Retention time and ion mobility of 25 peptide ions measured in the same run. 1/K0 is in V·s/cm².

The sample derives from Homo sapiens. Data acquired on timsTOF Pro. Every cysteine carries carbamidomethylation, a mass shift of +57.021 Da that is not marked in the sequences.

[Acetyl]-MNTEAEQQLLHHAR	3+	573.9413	49.4	0.850
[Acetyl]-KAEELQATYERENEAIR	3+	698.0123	64.7	0.929
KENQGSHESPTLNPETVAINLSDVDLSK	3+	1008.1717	71.2	1.079
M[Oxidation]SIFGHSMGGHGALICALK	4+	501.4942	54.7	0.897
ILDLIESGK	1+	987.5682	53.7	1.242
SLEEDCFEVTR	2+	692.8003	46.7	0.967
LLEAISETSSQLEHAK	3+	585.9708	55.3	0.906
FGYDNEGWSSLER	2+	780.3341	59.8	1.018
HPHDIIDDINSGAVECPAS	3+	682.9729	56.1	0.847
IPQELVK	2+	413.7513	23.6	0.794
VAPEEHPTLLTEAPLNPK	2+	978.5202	53.8	1.205
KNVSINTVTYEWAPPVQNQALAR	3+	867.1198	65.8	0.973
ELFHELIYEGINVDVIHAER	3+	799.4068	83.9	1.037
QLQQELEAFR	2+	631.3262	54.0	0.949
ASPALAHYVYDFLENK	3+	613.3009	82.2	0.840
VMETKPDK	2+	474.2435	1.3	0.800
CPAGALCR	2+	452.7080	18.9	0.804
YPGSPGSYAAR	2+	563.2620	28.3	0.867
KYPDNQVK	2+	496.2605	2.8	0.830
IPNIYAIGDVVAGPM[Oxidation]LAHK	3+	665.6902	76.8	0.960
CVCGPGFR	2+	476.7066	26.6	0.815
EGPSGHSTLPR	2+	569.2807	17.2	0.885
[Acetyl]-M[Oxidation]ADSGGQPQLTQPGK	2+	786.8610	46.2	1.026
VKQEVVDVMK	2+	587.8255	30.1	0.923
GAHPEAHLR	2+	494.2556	1.5	0.845